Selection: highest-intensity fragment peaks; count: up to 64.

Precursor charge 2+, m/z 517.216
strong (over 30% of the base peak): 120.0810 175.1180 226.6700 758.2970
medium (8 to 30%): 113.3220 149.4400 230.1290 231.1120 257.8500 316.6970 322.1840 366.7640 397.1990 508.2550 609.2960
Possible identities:
- QFC(+45.99)TGEFR - 0.99
Modified residues: methylthio (MMTS) blocking on C3
From protein: Peptidyl-prolyl cis-trans isomerase H (PPIH, O43447)
Peak identities:
175.1180 → y1
322.1840 → y2
508.2550 → y4
609.2960 → y5
758.2970 → y6
120.0810 → imm(F)

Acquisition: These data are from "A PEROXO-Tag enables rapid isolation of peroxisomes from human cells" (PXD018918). Sample from Homo sapiens. Digested with trypsin. Which instrument? Q Exactive HF-X.